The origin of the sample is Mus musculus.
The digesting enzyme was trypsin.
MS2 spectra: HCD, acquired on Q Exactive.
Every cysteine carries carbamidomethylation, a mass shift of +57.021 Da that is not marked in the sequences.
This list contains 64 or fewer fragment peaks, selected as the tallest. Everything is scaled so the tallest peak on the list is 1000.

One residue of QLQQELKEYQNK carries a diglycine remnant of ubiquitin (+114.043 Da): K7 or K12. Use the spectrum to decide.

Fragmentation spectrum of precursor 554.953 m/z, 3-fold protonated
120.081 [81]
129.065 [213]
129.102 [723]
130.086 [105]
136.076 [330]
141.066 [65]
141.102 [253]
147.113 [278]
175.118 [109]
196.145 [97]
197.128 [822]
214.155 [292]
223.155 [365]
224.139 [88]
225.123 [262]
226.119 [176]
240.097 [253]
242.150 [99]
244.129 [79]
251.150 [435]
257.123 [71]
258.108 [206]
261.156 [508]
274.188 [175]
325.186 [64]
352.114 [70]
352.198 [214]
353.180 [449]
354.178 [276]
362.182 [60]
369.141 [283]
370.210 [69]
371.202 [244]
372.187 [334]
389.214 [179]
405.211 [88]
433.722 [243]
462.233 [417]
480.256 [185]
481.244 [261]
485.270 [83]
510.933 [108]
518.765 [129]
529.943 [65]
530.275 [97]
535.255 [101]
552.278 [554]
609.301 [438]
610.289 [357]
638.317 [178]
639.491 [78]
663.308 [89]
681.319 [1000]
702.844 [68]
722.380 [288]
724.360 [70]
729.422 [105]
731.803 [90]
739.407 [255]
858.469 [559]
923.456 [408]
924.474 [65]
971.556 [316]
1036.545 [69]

With the modification at K7, the peptide reads QLQQELK(+114.04)EYQNK. With the modification on K7 there is a fit to y1 at 147.113, y4 at 552.278 and y5 at 681.319; with it on K12 there is not.

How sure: 99%
Interpreted peaks:
ion	m/z
y5	681.319
y1-H2O	129.102
y4	552.278
y2	261.156
b3-NH3	353.180
b5-H2O	609.301
y6^2	462.233
y6	923.456
b5-NH3	610.289
y3-NH3	372.187
imm. Y	136.076
a2	214.155
b6-H2O	722.380
y1	147.113
b2-NH3	225.123
b4-NH3	481.244
internal QE-H2O	240.097
y3-H2O	371.202
b3-H2O	352.198
internal QE	258.108
b4-H2O	480.256
y3	389.214
y9-H2O^2	638.317
y1-NH3	130.086
y4-NH3	535.255
b2	242.150
y5-H2O	663.308
b2-H2O	224.139
internal ELK(+114.04)	485.270
y2-NH3	244.129
internal QQ	257.123
b3	370.210
y7	1036.545
y10-NH3^2	702.844